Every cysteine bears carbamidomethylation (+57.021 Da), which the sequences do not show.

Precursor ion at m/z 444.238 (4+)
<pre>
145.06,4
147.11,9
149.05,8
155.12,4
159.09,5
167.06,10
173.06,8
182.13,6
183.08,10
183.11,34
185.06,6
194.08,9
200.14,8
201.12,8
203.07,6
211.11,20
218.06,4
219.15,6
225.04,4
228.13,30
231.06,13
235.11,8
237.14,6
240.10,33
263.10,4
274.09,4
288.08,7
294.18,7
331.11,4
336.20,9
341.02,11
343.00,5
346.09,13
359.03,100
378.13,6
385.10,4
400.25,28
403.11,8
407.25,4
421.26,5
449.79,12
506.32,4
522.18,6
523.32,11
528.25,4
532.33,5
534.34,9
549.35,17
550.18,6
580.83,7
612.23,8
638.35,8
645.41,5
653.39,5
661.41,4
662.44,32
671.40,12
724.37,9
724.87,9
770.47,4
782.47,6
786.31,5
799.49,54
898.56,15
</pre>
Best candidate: VQVGDDDFVHIRVFK
Confidence: 99%
Modifications: none; Intensity explained: 45%; Backbone bonds with an ion: 11 of 14; Observed mass: 1772.923 Da; Order taken from the database: V1-Q2, G4-D5, R12-V13
Assignments:
<pre>
145.06,4 "unknown"
147.11,9 "y1"
149.05,8 "unknown"
155.12,4 "unknown"
159.09,5 "unknown"
167.06,10 "unknown"
173.06,8 "unknown"
182.13,6 "unknown"
183.08,10 "unknown"
183.11,34 "unknown"
185.06,6 "unknown"
194.08,9 "unknown"
200.14,8 "a2"
201.12,8 "unknown"
203.07,6 "unknown"
211.11,20 "b2-NH3"
218.06,4 "unknown"
219.15,6 "unknown"
225.04,4 "unknown"
228.13,30 "b2"
231.06,13 "unknown"
235.11,8 "unknown"
237.14,6 "unknown"
240.10,33 "unknown"
263.10,4 "unknown"
274.09,4 "unknown"
288.08,7 "int. GDD"
294.18,7 "y2"
331.11,4 "unknown"
336.20,9 "unknown"
341.02,11 "unknown"
343.00,5 "unknown"
346.09,13 "int. DDD"
359.03,100 "unknown"
378.13,6 "int. DDF"
385.10,4 "unknown"
400.25,28 "y6^2"
403.11,8 "int. GDDD"
407.25,4 "int. HIR"
421.26,5 "unknown"
449.79,12 "y7^2"
506.32,4 "int. VHIR"
522.18,6 "unknown"
523.32,11 "y8^2"
528.25,4 "unknown"
532.33,5 "y4-NH3"
534.34,9 "unknown"
549.35,17 "y4"
550.18,6 "unknown"
580.83,7 "y9^2"
612.23,8 "unknown"
638.35,8 "y10^2"
645.41,5 "y5-NH3"
653.39,5 "unknown"
661.41,4 "unknown"
662.44,32 "y5"
671.40,12 "unknown"
724.37,9 "y12^2"
724.87,9 "y12^2 13C"
770.47,4 "unknown"
782.47,6 "y6-NH3"
786.31,5 "unknown"
799.49,54 "y6"
898.56,15 "y7"
</pre>

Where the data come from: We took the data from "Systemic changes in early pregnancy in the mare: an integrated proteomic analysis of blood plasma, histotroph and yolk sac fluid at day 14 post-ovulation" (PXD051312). Species sampled: Equus caballus. Digestion protease: trypsin. The spectra were recorded with HCD fragmentation.